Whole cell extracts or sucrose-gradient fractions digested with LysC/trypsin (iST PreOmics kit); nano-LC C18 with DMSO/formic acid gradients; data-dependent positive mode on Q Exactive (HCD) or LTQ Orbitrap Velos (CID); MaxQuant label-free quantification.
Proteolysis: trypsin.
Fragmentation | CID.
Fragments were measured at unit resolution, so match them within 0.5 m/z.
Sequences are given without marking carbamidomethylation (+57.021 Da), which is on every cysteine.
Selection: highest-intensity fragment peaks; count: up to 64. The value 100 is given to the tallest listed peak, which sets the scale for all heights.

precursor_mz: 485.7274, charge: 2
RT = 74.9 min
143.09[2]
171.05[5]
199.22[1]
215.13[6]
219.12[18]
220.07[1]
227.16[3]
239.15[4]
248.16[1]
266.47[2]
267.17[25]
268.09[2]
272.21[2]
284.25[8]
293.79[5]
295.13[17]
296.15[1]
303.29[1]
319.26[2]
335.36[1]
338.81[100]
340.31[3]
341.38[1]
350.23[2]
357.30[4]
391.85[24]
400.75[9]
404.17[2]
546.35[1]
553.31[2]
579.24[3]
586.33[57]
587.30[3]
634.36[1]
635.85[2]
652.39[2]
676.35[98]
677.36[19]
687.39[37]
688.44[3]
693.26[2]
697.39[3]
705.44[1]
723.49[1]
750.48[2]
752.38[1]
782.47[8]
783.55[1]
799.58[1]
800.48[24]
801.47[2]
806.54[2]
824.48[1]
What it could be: {"YMPEFAGR": 0.85}
Mods: none
Calculated mass: 969.4378 Da
Mass error: +2.5 ppm
Explained intensity: 55%
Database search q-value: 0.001
Source protein: Oligoribonuclease (B9G79_12100, A0A1Z3N9V5)
Neutral mass: 969.440 Da
Order not fixed by the main ion series: Y1-M2, E4-R8
Assigned peaks: 579.24: y5, 676.35: y6, 338.81: y6++, 295.13: b2, 391.85: b3, 215.13: y2-NH3, 267.17: a2, 677.36: y6 isotope